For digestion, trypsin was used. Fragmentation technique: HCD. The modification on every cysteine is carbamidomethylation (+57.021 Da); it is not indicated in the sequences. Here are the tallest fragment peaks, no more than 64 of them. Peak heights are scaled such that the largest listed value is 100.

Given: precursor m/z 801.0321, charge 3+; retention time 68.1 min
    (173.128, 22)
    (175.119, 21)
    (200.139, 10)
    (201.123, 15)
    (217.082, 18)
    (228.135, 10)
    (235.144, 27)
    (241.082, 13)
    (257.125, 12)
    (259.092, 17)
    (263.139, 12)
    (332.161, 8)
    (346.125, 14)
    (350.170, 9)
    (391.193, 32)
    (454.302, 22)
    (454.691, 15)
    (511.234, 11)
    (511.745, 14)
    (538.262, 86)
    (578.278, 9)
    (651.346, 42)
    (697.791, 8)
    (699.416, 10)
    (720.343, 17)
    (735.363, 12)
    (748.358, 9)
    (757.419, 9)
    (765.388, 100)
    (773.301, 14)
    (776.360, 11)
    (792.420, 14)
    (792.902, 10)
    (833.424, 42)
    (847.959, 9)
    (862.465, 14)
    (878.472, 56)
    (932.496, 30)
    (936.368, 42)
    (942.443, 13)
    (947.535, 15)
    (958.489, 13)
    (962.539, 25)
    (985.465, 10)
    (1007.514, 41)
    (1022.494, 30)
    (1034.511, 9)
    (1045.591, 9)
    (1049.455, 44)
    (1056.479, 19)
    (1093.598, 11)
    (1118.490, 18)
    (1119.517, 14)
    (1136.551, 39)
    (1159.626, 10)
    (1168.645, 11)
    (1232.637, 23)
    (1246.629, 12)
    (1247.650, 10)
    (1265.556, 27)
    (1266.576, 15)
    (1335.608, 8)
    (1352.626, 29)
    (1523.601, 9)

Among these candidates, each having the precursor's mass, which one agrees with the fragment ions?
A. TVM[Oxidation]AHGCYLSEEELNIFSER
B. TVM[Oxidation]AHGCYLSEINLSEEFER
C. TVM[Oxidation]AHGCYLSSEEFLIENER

A, i.e. TVM[Oxidation]AHGCYLSEEELNIFSER.

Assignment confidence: secure, 99%
Labelled peaks: 173.128 [a2], 175.119 [y1], 200.139 [int. LN-CO], 201.123 [b2], 217.082 [int. SE], 228.135 [int. LN], 241.082 [int. EE-H2O], 259.092 [int. EE], 346.125 [int. SEE], 391.193 [y3], 538.262 [y4], 651.346 [y5], 697.791 [b12 2+], 748.358 [y6-NH3], 765.388 [y6], 773.301 [b7], 878.472 [y7], 936.368 [b8], 1007.514 [y8], 1049.455 [b9], 1136.551 [y9], 1335.608 [y11-NH3], 1352.626 [y11], 1523.601 [b13]
Further peaks fit a co-eluting peptide: WRVENQENVSNLVIDDTELK (3+), giving 720.343 [y6], 833.424 [y7], 932.496 [y8], 942.443 [b7], 1056.479 [b8], 1159.626 [y10]